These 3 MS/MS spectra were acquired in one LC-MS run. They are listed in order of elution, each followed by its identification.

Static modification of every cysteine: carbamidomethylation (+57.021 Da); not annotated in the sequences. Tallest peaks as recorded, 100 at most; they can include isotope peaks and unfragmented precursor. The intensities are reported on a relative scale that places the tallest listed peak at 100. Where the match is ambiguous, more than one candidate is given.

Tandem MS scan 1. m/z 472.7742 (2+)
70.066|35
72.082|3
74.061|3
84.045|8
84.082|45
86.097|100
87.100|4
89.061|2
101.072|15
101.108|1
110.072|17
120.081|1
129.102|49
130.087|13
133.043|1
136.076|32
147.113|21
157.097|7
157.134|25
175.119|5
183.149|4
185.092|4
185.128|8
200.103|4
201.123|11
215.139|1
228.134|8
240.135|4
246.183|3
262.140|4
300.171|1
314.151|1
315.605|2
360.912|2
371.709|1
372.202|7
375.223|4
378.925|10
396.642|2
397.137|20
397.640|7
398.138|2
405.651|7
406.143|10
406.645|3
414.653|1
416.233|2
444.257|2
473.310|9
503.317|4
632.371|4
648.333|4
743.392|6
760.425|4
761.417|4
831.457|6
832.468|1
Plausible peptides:
1. LAQEKLDK	99%
Ions assigned:
m/z 84.05: E-H2O immonium
m/z 84.08: K-NH3 immonium
m/z 86.10: L/I immonium
m/z 87.10: L/I immonium 13C
m/z 101.07: Q immonium
m/z 101.11: K immonium
m/z 129.10: y1-H2O
m/z 130.09: y1-NH3
m/z 147.11: y1
m/z 157.13: a2
m/z 185.13: b2
m/z 262.14: y2
m/z 371.71: y6-H2O 2+
m/z 372.20: y6-NH3 2+
m/z 375.22: y3
m/z 416.23: y7 2+
m/z 503.32: y4
m/z 743.39: y6-NH3
m/z 760.43: y6
m/z 831.46: y7
m/z 832.47: y7 13C

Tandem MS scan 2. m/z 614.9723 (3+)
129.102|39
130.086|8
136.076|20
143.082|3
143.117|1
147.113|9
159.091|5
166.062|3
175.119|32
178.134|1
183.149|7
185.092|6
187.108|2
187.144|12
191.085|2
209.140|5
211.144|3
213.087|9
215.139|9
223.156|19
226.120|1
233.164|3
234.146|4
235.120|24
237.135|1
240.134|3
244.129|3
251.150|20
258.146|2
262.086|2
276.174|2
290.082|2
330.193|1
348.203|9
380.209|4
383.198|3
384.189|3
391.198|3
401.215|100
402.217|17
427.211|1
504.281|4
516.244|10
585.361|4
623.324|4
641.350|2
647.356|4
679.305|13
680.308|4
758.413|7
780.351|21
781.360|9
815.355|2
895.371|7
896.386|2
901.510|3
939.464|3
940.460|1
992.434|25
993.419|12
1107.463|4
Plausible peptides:
1. LPHIFKDPDTYDPER	99%
Ions assigned:
m/z 136.08: Y immonium
m/z 175.12: y1
m/z 183.15: a2
m/z 185.09: int(DP-CO)
m/z 211.14: b2
m/z 213.09: int(DP)
m/z 223.16: int(HI-CO)
m/z 235.12: int(PH)
m/z 244.13: int(KD)
m/z 251.15: int(HI)
m/z 330.19: b3-H2O
m/z 348.20: b3
m/z 384.19: y3-NH3
m/z 391.20: int(FKD)
m/z 401.22: y3
m/z 402.22: y3 13C
m/z 504.28: int(IFKD)
m/z 516.24: y4
m/z 679.31: y5
m/z 680.31: y5 13C
m/z 780.35: y6
m/z 781.36: y6 13C
m/z 992.43: y8
m/z 1107.46: y9

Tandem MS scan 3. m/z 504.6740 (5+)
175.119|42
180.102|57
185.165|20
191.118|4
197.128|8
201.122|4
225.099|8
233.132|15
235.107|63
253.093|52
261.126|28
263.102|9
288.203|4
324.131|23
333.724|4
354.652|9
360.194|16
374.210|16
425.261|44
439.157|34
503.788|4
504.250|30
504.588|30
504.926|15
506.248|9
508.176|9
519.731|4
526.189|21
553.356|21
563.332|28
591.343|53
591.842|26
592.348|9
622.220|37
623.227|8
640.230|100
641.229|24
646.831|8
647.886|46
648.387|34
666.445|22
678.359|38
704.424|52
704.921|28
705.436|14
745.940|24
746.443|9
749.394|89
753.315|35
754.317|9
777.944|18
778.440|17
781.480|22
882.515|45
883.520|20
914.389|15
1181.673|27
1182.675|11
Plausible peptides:
1. DHADSNIVIM[+15.9949]LIGNKTDLKHLR	99%
Ions assigned:
m/z 175.12: y1
m/z 225.10: a2
m/z 233.13: int(IM[+15.9949]-CO)
m/z 253.09: b2
m/z 261.13: int(IM[+15.9949])
m/z 288.20: y2
m/z 324.13: b3
m/z 333.72: y5 2+
m/z 360.19: int(VIM[+15.9949])
m/z 374.21: int(IM[+15.9949]L)
m/z 425.26: y3
m/z 439.16: b4
m/z 508.18: b5-H2O
m/z 526.19: b5
m/z 553.36: y4
m/z 591.34: y10 2+
m/z 591.84: y10 2+ 13C
m/z 592.35: y10 2+ 13C2
m/z 622.22: b6-H2O
m/z 623.23: b6-H2O 13C
m/z 640.23: b6
m/z 641.23: b6 13C
m/z 647.89: y11 2+
m/z 648.39: y11 2+ 13C
m/z 666.45: y5
m/z 704.42: y12 2+
m/z 704.92: y12 2+ 13C
m/z 745.94: y13-CH4SO 2+
m/z 746.44: y13-CH4SO 2+ 13C
m/z 753.32: b7
m/z 754.32: b7 13C
m/z 777.94: y13 2+
m/z 778.44: y13 2+ 13C
m/z 882.52: y7
m/z 883.52: y7 13C
m/z 1181.67: y10
m/z 1182.68: y10 13C

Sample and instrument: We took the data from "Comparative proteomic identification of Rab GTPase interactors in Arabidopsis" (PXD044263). Species sampled: Arabidopsis thaliana. Sample details: strain: Col-0; material: roots; treatment: naphthyl acetic acid; dose: 5 µM; time: 3 days after treatment (17 days growth); medium: 0.3x Murashige and Skoog, 1% sucrose, liquid; extract: anti-GFP co-immunoprecipitation of crosslinked microsomes. Proteolysis was carried out with trypsin. Run on Q Exactive.